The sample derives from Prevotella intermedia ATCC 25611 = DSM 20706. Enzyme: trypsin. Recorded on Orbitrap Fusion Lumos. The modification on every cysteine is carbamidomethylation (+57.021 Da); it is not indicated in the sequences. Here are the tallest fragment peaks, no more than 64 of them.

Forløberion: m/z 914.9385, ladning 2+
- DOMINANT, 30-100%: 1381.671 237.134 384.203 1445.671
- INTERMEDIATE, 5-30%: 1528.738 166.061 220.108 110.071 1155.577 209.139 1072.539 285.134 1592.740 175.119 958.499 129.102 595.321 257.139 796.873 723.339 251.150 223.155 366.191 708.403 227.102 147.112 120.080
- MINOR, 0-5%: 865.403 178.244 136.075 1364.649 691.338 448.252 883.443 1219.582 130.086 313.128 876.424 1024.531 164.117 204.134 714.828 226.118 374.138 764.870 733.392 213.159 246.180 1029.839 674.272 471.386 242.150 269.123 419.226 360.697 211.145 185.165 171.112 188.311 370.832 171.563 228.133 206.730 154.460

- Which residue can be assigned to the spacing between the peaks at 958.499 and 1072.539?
  Between the peaks lies a gap of 114.040, matching asparagine (N), for which the residue mass is 114.043.

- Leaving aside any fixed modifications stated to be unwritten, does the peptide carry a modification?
  Yes; oxidation on M6.

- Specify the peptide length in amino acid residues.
  It contains 15 residues.

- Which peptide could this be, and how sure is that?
  1. VHFPEM(ox)NSYIFSSVR (0.99)

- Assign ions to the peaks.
  110.071 (imm(H)), 120.080 (imm(F)), 136.075 (imm(Y)), 175.119 (y1), 209.139 (a2), 227.102 (int PE), 237.134 (b2), 257.139 (int HF-CO), 285.134 (int HF), 366.191 (b3-H2O), 374.138 (int PEM(ox)), 384.203 (b3), 448.252 (y4), 595.321 (y5), 691.338 (y12-CH4SO^2+), 708.403 (y6), 714.828 (y12-NH3^2+), 723.339 (y12^2+), 764.870 (y13-CH4SO^2+), 796.873 (y13^2+), 865.403 (y14^2+), 958.499 (y8), 1072.539 (y9), 1155.577 (y10-CH4SO), 1219.582 (y10), 1381.671 (y12-CH4SO), 1445.671 (y12), 1528.738 (y13-CH4SO), 1592.740 (y13)